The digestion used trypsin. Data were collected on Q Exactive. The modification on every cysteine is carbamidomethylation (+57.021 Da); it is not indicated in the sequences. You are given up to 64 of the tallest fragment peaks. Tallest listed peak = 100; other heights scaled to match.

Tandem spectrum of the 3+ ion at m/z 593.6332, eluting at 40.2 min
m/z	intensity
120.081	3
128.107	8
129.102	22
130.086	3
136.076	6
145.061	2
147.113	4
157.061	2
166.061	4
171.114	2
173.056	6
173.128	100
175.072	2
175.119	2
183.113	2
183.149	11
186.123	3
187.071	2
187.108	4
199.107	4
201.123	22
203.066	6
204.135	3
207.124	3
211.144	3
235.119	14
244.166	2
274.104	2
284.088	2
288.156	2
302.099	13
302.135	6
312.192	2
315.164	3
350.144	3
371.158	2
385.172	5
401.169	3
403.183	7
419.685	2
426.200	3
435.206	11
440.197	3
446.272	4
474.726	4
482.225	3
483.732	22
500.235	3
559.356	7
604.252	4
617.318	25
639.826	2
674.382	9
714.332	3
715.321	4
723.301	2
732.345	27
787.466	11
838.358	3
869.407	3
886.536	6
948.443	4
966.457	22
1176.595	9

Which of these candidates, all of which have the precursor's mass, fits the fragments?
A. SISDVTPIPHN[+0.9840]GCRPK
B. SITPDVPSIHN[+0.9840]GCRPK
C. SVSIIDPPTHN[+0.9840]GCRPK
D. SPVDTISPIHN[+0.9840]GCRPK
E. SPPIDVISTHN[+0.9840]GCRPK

A, which is SISDVTPIPHN[+0.9840]GCRPK. Matched b and y fragment ions: 12 for A, 7 for B, 7 for C, 7 for D and 6 for E.

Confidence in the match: firm
Fragment assignments: 129.102 -> y1-18, 130.086 -> y1-17, 145.061 -> int. N[+0.9840]G-28, 147.113 -> y1, 171.114 -> int. TP-28, 173.056 -> int. N[+0.9840]G, 173.128 -> a2, 175.072 -> int. SD-28, 183.113 -> b2-18, 183.149 -> int. PI-28, 199.107 -> int. TP, 201.123 -> b2, 203.066 -> int. SD, 207.124 -> int. PH-28, 211.144 -> int. PI, 235.119 -> int. PH, 244.166 -> y2, 288.156 -> b3, 302.135 -> int. SDV, 312.192 -> int. TPI, 350.144 -> int. PHN[+0.9840], 385.172 -> b4-18, 403.183 -> b4, 435.206 -> y7^2+, 483.732 -> y8^2+, 617.318 -> y5, 715.321 -> y6-17, 723.301 -> int. PHN[+0.9840]GCR, 732.345 -> y6, 869.407 -> y7, 966.457 -> y8, 1176.595 -> y10